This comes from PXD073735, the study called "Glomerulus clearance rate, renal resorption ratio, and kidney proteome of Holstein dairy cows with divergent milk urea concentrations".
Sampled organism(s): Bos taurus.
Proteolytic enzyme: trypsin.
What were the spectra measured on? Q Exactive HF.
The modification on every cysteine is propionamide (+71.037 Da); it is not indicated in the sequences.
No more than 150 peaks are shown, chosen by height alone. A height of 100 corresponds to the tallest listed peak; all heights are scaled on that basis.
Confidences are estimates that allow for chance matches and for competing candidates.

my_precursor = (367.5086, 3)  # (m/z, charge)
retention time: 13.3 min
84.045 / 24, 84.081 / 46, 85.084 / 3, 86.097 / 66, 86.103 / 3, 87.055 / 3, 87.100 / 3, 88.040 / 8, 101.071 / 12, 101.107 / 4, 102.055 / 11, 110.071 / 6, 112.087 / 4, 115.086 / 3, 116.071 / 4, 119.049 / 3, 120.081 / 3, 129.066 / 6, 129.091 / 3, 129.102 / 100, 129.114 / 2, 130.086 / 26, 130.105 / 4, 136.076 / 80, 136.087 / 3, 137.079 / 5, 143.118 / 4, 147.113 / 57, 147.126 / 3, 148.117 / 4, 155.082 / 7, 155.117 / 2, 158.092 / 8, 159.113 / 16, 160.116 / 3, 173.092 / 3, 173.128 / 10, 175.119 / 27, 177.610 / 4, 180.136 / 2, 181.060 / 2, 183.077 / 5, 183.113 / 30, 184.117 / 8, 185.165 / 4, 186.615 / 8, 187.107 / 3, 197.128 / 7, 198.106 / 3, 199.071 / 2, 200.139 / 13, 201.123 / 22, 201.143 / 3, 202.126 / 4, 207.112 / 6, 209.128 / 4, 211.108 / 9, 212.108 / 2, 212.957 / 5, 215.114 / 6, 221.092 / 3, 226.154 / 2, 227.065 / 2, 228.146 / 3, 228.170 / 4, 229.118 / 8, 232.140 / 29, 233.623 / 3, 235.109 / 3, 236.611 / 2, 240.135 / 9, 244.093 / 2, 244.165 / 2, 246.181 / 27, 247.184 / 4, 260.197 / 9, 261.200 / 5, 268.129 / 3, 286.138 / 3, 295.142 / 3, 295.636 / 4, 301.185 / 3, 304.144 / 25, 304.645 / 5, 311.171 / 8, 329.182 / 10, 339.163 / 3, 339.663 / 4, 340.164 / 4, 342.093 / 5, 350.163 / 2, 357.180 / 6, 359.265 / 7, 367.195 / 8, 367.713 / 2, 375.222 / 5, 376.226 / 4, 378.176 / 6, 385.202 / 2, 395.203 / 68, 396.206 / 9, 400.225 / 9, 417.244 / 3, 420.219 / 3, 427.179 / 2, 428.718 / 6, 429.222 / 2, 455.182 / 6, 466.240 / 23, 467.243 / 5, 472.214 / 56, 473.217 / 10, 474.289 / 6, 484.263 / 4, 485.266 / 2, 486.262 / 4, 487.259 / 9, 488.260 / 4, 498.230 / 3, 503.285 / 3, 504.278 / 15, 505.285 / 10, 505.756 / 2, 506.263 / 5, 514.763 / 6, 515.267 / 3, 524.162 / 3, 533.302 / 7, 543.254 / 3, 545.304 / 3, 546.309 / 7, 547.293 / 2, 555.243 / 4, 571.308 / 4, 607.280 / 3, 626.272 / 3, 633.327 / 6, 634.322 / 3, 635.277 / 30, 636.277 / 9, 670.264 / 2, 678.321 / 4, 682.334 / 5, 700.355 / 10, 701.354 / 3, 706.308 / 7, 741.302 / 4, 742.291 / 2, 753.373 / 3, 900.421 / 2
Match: AREDYAYGR
Probability correct: 0.99
Elemental formula: C47H69N15O16; Theoretical neutral mass: 1099.5047 Da; Matched intensity: 32%; Bond coverage: 6 of 8; Source protein: Sarcosine dehydrogenase (SARDH, E1BB28); Position in protein: 533-541; Order taken from the database: A1-R2, E3-D4
Fragment ions: 84.045 (immonium E-H2O); 88.040 (immonium D); 102.055 (immonium E); 112.087 (immonium R-NH3); 129.114 (immonium R); 136.076 (immonium Y); 137.079 (immonium Y 13C); 158.092 (y1-NH3); 175.119 (y1); 198.106 (y3²⁺); 215.114 (y2-NH3); 228.146 (b2); 232.140 (y2); 233.623 (y4²⁺); 236.611 (b4²⁺); 378.176 (y3-NH3); 395.203 (y3); 396.206 (y3 13C); 466.240 (y4); 467.243 (y4 13C); 472.214 (b4); 473.217 (b4 13C); 607.280 (a5); 635.277 (b5); 636.277 (b5 13C); 678.321 (a6); 706.308 (b6)